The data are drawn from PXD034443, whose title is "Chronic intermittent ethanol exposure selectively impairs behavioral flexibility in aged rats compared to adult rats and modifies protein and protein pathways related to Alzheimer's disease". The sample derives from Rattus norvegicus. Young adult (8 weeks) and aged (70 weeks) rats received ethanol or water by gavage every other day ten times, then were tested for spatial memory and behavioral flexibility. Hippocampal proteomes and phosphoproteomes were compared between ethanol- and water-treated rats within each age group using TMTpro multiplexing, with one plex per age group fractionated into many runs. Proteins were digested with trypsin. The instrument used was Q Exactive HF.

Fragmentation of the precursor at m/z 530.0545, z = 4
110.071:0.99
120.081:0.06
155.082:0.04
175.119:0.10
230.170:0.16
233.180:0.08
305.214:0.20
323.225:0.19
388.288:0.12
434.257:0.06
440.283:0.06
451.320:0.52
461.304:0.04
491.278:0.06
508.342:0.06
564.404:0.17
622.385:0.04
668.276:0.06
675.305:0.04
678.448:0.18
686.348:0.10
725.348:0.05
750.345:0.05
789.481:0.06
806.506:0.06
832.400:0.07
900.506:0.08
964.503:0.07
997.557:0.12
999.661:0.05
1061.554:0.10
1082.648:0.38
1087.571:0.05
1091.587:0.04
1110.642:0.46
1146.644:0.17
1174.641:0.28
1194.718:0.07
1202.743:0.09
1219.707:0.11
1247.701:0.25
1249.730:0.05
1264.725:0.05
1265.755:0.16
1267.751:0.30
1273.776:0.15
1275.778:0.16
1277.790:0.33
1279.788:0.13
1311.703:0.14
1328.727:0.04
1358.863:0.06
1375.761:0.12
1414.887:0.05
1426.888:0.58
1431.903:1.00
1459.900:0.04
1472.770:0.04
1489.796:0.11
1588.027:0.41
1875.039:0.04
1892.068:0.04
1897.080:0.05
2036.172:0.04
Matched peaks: 110.071 imm(H); 305.214 whole tag; 451.320 y1; 564.404 y2; 678.448 y3; 789.481 y4-NH3; 806.506 y4; 900.506 b5-CH4SO; 964.503 b5; 997.557 b6-CH4SO; 1061.554 b6; 1110.642 b7-CH4SO; 1146.644 a7; 1174.641 b7; 1247.701 b8-CH4SO; 1311.703 b8; 1375.761 b9-CH4SO; 1489.796 b10-CH4SO
Hits:
- (tmtpro)-MRPQM(ox)PIHQNLK(tmtpro) (50%)
- (tmtpro)-M(ox)RPQMPIHQNLK(tmtpro) (45%)
Neutral mass: 2116.189 Da